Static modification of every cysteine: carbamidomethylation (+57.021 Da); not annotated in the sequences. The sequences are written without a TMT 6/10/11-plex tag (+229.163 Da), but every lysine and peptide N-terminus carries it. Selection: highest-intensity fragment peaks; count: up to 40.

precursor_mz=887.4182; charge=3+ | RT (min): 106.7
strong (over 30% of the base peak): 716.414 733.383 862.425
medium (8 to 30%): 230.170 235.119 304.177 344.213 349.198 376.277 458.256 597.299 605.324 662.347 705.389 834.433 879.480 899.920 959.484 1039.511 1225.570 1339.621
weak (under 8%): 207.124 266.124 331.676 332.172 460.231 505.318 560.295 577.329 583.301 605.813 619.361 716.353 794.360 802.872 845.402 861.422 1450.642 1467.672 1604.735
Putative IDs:
#1 NNFGAEPPHQNGECYPNEK [highly likely, 90%]
Formula: C109[13C]8H172N30[15N]2O37S | Theoretical neutral mass: 2659.2491 Da | Precursor mass error: -6.1 ppm | Intensity explained: 92% | Taxon: Homo sapiens | Order not shown by the fragments: G12-E13
Assigned peaks:
ion	m/z
internal-PH-CO	207.124
cleaved tag	230.170
internal-PH	235.119
internal-HQ	266.124
internal-PPH	332.172
b1	344.213
y1	376.277
b2	458.256
internal-PPHQ	460.231
y2	505.318
a3	577.329
b9++	597.299
b3	605.324
y3	619.361
b4	662.347
a5	705.389
b5-NH3	716.353
y4	716.414
b5	733.383
y11-NH3++	794.360
y11++	802.872
a6	834.433
b6-NH3	845.402
b6	862.425
y5	879.480
y13++	899.920
b7	959.484
y6	1039.511
y8	1225.570
y9	1339.621
y10-NH3	1450.642
y10	1467.672
y11	1604.735

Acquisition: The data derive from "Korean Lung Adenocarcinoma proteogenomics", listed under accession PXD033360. The sample was obtained from Homo sapiens. The sample: material: lung tissue; clinical group: never-smoker lung adenocarcinoma without EGFR or ALK alteration; extract: tryptic peptides, high-pH reversed-phase fraction, global proteome; fraction: 22. For digestion, trypsin was used. Instrument: Q Exactive (fragmentation by HCD).